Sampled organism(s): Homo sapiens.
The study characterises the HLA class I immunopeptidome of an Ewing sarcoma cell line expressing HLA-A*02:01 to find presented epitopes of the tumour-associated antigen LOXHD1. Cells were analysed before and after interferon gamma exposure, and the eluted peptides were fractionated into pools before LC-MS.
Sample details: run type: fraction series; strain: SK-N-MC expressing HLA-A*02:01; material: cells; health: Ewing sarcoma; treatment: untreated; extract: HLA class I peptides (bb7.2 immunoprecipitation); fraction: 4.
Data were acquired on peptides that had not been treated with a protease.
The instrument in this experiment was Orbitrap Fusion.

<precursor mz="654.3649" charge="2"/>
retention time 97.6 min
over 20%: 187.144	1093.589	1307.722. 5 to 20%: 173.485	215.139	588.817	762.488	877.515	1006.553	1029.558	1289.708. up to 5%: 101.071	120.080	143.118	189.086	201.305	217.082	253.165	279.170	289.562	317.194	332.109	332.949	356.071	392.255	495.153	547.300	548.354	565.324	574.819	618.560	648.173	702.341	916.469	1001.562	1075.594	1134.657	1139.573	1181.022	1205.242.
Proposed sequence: TLSEDTIRLFL, probability 0.99
Calculated mass: 1306.7133 Da; Mass error: +1.5 ppm; Share of listed intensity explained: 82%; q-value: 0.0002; Precursor neutral mass: 1306.715 Da; Residues the ladder does not order: T1-L2, T6-I7
Matched peaks: y2 +FL = 279.170, y3 +L = 392.255, y4 +R = 548.354, y6 +TI = 762.488, y7 +D = 877.515, y8 +E = 1006.553, y9 +S = 1093.589, y9^2 = 547.300, b2 +TL = 215.139, b8 = 916.469, b9 +L = 1029.558, b10^2 +F = 588.817, a2 = 187.144, a9 = 1001.562, precursor = 1307.722, internal SE-CO = 189.086, internal SE = 217.082, internal SED = 332.109, imm. F = 120.080